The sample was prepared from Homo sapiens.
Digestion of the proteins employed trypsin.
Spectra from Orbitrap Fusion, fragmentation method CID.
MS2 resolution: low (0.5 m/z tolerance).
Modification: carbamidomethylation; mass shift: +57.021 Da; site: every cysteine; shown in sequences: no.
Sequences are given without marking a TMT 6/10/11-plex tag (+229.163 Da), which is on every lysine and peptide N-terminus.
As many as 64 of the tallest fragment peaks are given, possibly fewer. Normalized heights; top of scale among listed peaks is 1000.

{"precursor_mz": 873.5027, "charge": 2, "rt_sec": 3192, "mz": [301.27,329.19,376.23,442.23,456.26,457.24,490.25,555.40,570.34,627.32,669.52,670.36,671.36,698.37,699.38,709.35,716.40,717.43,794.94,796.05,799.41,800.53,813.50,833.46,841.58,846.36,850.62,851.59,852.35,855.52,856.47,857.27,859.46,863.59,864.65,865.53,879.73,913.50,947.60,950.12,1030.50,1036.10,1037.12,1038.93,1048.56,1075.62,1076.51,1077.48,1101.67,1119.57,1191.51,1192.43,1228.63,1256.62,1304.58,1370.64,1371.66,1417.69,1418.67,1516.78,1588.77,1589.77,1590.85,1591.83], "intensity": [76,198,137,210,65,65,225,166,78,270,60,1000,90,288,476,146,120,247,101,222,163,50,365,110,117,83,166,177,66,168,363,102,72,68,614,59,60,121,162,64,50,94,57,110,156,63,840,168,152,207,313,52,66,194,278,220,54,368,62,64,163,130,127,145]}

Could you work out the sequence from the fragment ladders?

For precursor m/z 873.5027 and charge 2+: neutral mass 1744.991 Da.

y ions, from the C-terminus, starting at water plus a proton (19.018):
y1 376.23: +357.21 = K(+229.16)
y2 490.25: +114.02 = N
y3 627.32: +137.07 = H
y4 698.37: +71.05 = A
y5 799.41: +101.04 = T
y6 913.50: +114.09 = N
y7 1076.51: +163.01 = Y
y8 1191.51: +115.00 = D
y9 1304.58: +113.07 = L/I
y10 1417.69: +113.11 = L/I
From the final y ion to the full peptide (MH+): 328.31 = V with the terminal +229.16

The b series goes from the N-terminus, and its starting value is a proton (1.007):
b1 329.19: +328.18 = V with the terminal +229.16
b2 442.23: +113.04 = L/I
b3 555.40: +113.17 = L/I
b4 670.36: +114.96 = D
b5 833.46: +163.10 = Y
b6 947.60: +114.14 = N
b7 1048.56: +100.96 = T
b8 1119.57: +71.01 = A
b9 1256.62: +137.05 = H
b10 1370.64: +114.02 = N
Step from the final b ion to the whole peptide (MH+ - H2O): 357.35 = K(+229.16)

The spectrum is assigned to VILDYNTAHNK, calculated mass 1744.988 Da. The masses do not tell L from I, so that choice is not read from the ladders.

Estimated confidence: 99%
Assigned peaks: b4 at 670.36; y7 at 1076.51; precursor-H2O^2 at 864.65; y10 at 1417.69; y8 at 1191.51; y4 at 698.37; y9 at 1304.58; y3 at 627.32; y2 at 490.25; b10 at 1370.64; b2 at 442.23; b8 at 1119.57; b1 at 329.19; b9 at 1256.62; y7 isotope at 1077.48; b3 at 555.40; y5 at 799.41; b6 at 947.60; b7 at 1048.56; y10^2 at 709.35; y1 at 376.23; y6 at 913.50; b5 at 833.46; b4 isotope at 671.36; a1 at 301.27; a9 at 1228.63; y6^2 at 457.24; y10 isotope at 1418.67; b10 isotope at 1371.66; y8 isotope at 1192.43; y5 isotope at 800.53; b7-H2O at 1030.50